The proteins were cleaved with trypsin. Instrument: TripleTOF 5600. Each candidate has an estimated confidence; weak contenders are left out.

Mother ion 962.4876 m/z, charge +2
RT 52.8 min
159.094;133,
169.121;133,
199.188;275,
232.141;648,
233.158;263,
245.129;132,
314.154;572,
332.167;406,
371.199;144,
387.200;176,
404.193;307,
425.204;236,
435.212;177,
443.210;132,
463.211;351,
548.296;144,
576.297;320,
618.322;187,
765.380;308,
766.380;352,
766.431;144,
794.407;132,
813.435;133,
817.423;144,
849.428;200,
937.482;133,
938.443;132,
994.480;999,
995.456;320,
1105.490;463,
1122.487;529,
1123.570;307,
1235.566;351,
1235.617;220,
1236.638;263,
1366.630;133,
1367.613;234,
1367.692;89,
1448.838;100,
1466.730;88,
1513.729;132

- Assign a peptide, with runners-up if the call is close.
  IIPSFMLQGGDFTLGDGR [very high, 99%]

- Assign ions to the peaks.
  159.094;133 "unknown",
169.121;133 "unknown",
199.188;275 "a2+",
232.141;648 "y2+",
233.158;263 "unknown",
245.129;132 "int(ML)",
314.154;572 "int(PSF-H2O)",
332.167;406 "int(PSF)",
371.199;144 "unknown",
387.200;176 "unknown",
404.193;307 "y4+",
425.204;236 "unknown",
435.212;177 "unknown",
443.210;132 "unknown",
463.211;351 "int(PSFM)",
548.296;144 "unknown",
576.297;320 "int(PSFML)",
618.322;187 "y6+",
765.380;308 "y7+",
766.380;352 "unknown",
766.431;144 "unknown",
794.407;132 "unknown",
813.435;133 "unknown",
817.423;144 "unknown",
849.428;200 "y16++",
937.482;133 "unknown",
938.443;132 "unknown",
994.480;999 "y10+",
995.456;320 "unknown",
1105.490;463 "y11-NH3+",
1122.487;529 "y11+",
1123.570;307 "unknown",
1235.566;351 "unknown",
1235.617;220 "y12+",
1236.638;263 "y12+ M+1",
1366.630;133 "y13+",
1367.613;234 "unknown",
1367.692;89 "unknown",
1448.838;100 "unknown",
1466.730;88 "unknown",
1513.729;132 "y14+"

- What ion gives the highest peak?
  m/z: 994.480 | Ion: y10+ | Description: the last 10 residues (GGDFTLGDGR), charge 1+